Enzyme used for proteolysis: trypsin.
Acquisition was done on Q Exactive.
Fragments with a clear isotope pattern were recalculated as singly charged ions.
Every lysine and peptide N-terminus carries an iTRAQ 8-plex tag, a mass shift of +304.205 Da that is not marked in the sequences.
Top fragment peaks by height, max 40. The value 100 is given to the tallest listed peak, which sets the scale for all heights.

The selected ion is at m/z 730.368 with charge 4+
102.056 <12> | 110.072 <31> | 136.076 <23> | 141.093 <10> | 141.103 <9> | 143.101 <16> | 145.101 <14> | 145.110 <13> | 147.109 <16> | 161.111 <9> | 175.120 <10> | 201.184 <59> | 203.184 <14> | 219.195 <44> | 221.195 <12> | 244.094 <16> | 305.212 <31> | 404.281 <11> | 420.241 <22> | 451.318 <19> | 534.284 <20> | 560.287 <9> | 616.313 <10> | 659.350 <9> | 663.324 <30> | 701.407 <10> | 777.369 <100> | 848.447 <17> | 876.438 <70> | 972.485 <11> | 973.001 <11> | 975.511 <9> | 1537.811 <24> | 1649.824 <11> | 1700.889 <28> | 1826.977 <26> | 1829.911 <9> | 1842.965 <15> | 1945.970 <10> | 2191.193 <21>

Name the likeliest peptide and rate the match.
DNENVVNEYSSELEKHQLY, secure, 99%

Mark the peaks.
102.056 -> immonium E, 110.072 -> immonium H, 136.076 -> immonium Y, 244.094 -> int NE, 305.212 -> cleaved tag, 420.241 -> b1+, 534.284 -> b2+, 560.287 -> y4+, 663.324 -> b3+, 777.369 -> b4+, 848.447 -> a5+, 876.438 -> b5+, 972.485 -> y13++, 975.511 -> b6+, 1537.811 -> y10+, 1700.889 -> y11+, 1829.911 -> y12+

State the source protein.
Fibrinogen beta chain (FGB, P02675), residues 164 to 182.

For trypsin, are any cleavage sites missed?
Cleavage did not occur after K15; the total is 1.

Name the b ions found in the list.
b1, b2, b3, b4, b5 and b6.

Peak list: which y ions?
y4, y10, y11, y12 and y13.